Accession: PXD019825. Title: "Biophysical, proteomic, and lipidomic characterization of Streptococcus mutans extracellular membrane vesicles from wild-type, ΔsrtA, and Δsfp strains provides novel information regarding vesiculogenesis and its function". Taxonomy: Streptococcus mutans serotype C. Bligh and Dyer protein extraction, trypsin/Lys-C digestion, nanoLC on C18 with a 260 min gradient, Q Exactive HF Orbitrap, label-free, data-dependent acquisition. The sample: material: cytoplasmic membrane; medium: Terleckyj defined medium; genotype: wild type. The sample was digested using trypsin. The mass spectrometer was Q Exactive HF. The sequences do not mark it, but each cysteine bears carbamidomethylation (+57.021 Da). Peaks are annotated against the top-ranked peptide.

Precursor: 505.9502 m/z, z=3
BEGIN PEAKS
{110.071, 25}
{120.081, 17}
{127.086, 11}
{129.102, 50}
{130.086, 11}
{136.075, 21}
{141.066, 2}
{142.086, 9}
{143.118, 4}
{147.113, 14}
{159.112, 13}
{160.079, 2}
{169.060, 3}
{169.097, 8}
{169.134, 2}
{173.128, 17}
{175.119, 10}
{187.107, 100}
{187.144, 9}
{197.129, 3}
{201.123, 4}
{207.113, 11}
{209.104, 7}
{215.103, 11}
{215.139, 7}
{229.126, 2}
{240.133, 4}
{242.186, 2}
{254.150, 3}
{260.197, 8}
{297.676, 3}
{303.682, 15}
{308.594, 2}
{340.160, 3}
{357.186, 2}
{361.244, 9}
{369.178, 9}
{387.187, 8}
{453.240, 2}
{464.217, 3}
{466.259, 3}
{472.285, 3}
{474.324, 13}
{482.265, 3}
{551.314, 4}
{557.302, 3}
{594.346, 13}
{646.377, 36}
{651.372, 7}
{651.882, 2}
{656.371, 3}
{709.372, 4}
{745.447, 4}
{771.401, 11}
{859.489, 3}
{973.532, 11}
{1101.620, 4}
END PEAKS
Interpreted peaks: 129.102 -> y1-H2O, 130.086 -> y1-NH3, 147.113 -> y1, 173.128 -> int. SI-CO, 187.107 -> a2, 187.144 -> int. IT-CO, 197.129 -> int. IT-H2O, 201.123 -> int. SI, 215.103 -> b2, 215.139 -> int. IT, 242.186 -> y2-H2O, 260.197 -> y2, 357.186 -> int. KNN, 361.244 -> y3, 387.187 -> int. GDIT, 474.324 -> y4, 551.314 -> y10^2+, 646.377 -> y6, 651.372 -> y12^2+, 745.447 -> y7, 771.401 -> b7, 859.489 -> y8, 973.532 -> y9, 1101.620 -> y10
Best hit: DVSIKNNVGDITIK, 0.99
Mods: none
Formula: C65H114N18O23
Calculated mass: 1514.8304 Da
Precursor mass error: -1.1 ppm
Share of listed intensity explained: 61%
Backbone bonds with an ion: 10 of 13
Source protein: DUF4097 family beta strand repeat protein (IGS65_000250, A0AAX1K2D8)
Location: 137-150
Species: Streptococcus mutans
Stretches of unproven order: D1-V2, S3-I4, G9-D10